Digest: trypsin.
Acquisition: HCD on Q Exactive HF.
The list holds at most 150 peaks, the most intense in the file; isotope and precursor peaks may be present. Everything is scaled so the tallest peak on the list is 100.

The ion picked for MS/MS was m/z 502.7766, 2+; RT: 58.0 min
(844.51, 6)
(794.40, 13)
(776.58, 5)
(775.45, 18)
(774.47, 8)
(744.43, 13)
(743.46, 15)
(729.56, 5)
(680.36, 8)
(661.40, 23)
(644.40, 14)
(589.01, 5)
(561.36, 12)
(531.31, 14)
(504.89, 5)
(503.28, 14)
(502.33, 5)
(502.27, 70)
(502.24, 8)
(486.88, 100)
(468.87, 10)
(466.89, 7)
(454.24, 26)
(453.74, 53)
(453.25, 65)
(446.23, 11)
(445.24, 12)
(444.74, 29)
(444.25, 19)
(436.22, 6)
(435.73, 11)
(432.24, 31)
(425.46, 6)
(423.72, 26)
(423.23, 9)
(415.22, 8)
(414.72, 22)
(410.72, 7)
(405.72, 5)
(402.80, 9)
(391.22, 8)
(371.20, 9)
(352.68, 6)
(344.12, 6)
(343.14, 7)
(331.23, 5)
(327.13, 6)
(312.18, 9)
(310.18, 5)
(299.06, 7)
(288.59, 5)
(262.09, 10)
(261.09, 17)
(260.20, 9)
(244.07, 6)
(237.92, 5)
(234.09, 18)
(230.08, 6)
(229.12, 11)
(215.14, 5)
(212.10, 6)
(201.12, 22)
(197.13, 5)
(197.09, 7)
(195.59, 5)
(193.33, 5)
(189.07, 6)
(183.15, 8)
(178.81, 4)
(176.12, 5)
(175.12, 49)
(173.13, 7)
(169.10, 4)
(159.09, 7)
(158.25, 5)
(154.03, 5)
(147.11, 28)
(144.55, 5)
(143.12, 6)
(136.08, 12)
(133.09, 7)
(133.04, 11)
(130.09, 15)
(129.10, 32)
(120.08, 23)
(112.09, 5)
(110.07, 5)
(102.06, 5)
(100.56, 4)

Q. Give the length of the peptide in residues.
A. Residues: 9.

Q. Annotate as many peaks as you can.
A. imm. E = 102.06; y1-H2O+ = 129.10; y1-NH3+ = 130.09; a1+ = 133.04; y1+ = 147.11; a2+ = 234.09; b2-H2O+ = 244.07; y2+ = 260.20; b2+ = 262.09; y3+ = 331.23; b3-H2O+ = 343.14; y5+ = 531.31; y6+ = 644.40; y7+ = 743.46; y8+ = 844.51

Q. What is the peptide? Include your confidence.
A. C[Carbamidomethyl]TVLEAAIK (99%)

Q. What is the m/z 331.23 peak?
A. m/z 331.23 = y3+; the last 3 residues (AIK), charge 1+.